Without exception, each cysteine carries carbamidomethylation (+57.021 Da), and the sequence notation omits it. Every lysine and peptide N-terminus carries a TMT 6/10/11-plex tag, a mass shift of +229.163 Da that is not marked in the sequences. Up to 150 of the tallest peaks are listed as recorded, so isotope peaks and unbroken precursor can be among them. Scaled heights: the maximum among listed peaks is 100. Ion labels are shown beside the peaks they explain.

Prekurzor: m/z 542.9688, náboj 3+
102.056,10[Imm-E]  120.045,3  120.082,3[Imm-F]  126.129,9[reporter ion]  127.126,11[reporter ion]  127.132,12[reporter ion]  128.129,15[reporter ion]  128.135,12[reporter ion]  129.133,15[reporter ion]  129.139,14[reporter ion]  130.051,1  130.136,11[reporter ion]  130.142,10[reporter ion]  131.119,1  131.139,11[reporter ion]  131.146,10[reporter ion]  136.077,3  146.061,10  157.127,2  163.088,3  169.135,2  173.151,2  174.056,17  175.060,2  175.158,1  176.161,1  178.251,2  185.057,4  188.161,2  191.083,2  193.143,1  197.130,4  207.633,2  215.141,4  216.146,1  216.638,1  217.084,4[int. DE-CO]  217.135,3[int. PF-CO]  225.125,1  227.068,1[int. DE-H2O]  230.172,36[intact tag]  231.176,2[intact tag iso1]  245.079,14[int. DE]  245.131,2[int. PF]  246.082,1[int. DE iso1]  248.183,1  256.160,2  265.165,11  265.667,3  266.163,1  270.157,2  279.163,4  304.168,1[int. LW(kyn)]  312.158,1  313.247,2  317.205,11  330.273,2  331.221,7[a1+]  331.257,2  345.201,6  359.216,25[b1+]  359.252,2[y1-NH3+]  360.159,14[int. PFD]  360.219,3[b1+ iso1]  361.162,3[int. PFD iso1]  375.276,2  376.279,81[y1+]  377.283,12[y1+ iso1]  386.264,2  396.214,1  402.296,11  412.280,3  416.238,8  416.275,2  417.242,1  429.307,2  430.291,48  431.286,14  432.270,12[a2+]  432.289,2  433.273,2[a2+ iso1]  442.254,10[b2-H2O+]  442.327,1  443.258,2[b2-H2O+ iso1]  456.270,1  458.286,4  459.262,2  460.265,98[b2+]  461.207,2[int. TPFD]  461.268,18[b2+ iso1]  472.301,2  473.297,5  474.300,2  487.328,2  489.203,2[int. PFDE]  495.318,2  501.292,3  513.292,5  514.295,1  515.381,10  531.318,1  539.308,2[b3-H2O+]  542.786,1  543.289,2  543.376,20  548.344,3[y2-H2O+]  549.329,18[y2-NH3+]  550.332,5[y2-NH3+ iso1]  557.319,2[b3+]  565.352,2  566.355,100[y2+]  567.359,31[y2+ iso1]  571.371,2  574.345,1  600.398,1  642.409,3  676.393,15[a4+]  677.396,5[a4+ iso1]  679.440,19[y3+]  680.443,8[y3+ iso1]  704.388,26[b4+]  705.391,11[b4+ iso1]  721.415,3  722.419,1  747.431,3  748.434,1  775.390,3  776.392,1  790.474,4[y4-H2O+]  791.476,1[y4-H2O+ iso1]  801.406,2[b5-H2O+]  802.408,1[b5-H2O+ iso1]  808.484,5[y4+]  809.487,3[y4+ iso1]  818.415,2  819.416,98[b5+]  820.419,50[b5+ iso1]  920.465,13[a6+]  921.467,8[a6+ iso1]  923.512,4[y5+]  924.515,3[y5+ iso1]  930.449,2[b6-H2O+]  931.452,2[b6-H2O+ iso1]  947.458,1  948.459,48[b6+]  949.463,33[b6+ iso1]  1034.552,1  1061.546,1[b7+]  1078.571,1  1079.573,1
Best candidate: ETPFDELW(kyn)K
Match confidence: very likely
Mods: oxidation to kynurenine on W8 | Elemental formula: C70[13C]8H117N13[15N]2O22 | Theoretical neutral mass: 1625.8707 Da | Protein: Radical SAM domain protein (Dhaf_3350, B8G2L8) | Order not shown by the fragments: none

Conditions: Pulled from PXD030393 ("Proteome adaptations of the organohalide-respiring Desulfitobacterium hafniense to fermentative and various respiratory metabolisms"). The biological source of the sample is Desulfitobacterium hafniense DCB-2. Conditions of this sample: strain: DCB-2; material: cells; extract: OFF-Gel peptide fraction; fraction: 01. Cleaved with trypsin. How were the spectra acquired? On Orbitrap Fusion Lumos, using HCD.